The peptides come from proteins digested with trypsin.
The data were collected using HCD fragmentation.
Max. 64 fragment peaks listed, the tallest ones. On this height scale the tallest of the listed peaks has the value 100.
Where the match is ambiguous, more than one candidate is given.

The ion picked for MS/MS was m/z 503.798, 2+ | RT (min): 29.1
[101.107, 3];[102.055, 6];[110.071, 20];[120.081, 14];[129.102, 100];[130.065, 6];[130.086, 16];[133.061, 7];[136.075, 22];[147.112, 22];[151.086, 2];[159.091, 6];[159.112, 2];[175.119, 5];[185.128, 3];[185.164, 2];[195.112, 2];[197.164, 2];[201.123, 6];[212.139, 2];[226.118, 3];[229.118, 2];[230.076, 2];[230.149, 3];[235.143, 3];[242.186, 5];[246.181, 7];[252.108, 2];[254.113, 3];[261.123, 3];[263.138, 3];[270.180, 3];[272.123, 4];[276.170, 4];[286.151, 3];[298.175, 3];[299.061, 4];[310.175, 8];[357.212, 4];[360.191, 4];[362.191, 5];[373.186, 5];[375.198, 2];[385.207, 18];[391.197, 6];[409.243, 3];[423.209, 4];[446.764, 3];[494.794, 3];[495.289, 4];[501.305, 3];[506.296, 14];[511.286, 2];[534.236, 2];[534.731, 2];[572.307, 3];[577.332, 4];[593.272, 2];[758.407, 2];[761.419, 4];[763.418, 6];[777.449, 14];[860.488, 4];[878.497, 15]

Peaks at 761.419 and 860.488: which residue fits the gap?
Subtraction gives 99.069, which matches the residue mass of valine (V) (99.068).

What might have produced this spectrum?
KTSLAPYVK
Match probability: 99%
Alternatives: n/a

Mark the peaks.
y1-H2O at 129.102; y1 at 147.112; immonium Y at 136.075; y1-NH3 at 130.086; y8 at 878.497; y4 at 506.296; y7 at 777.449; y2 at 246.181; parent-NH3 2+ at 495.289; b7 at 761.419; y5 at 577.332; internal PYV at 360.191; b8 at 860.488; a1 at 101.107; parent-H2O 2+ at 494.794; b2 at 230.149; b5 at 501.305; y3 at 409.243; b2-H2O at 212.139

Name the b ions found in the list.
b2, b5, b7 and b8.

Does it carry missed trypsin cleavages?
No cut occurred after K1, so the count is 1.

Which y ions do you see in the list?
y1, y2, y3, y4, y5, y7 and y8.